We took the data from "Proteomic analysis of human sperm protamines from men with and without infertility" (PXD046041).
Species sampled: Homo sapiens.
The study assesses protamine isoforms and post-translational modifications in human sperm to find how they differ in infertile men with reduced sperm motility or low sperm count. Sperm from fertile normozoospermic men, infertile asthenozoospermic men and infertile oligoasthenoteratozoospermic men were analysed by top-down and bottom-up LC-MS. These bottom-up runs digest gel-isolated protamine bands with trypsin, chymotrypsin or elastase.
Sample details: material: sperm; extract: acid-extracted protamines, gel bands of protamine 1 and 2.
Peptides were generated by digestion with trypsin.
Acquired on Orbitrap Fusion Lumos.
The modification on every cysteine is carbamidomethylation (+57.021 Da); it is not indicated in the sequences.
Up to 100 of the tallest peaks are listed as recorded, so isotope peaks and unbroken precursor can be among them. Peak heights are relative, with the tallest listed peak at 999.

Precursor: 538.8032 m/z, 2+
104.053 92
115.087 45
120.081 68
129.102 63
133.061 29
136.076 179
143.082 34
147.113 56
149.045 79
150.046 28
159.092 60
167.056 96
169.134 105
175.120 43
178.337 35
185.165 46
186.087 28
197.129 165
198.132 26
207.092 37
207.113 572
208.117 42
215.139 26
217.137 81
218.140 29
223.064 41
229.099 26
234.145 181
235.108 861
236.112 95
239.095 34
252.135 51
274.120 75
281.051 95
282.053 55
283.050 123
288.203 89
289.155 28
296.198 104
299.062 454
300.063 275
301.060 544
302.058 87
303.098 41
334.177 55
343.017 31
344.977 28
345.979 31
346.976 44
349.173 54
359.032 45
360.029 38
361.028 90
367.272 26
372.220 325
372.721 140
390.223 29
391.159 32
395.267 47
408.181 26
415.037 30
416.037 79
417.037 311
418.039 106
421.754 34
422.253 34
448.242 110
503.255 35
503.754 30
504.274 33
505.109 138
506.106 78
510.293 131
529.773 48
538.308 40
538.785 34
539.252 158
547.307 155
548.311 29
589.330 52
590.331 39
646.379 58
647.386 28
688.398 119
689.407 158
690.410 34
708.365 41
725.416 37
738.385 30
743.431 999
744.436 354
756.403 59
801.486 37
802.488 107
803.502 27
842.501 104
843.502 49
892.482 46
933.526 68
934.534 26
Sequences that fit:
1. AYVPVVVDSK (secure, 99%)
Modified residues: none
Formula: C50H81N11O15
Monoisotopic mass: 1075.5914 Da
Mass error: +0.5 ppm
Matched intensity: 50%
Bond coverage: 8 of 9
Source protein: Ciliary microtubule inner protein 3 (CIMIP3, X6R8D5)
Organism: Homo sapiens
Residues whose order the peaks leave open: A1-Y2
Peak labels: 129.102: y1-18; 136.076: imm(Y); 147.113: y1; 169.134: internal VP-28; 197.129: internal VP; 198.132: internal VP iso1; 207.113: a2; 208.117: a2 iso1; 234.145: y2; 235.108: b2; 236.112: b2 iso1; 296.198: internal VPV; 334.177: b3; 349.173: y3; 372.220: y7^2; 372.721: y7^2 iso1; 395.267: internal VPVV; 421.754: y8^2; 422.253: y8^2 iso1; 448.242: y4; 510.293: internal PVVVD; 547.307: y5; 548.311: y5 iso1; 646.379: y6; 647.386: y6 iso1; 725.416: y7-18; 743.431: y7; 744.436: y7 iso1; 842.501: y8; 843.502: y8 iso1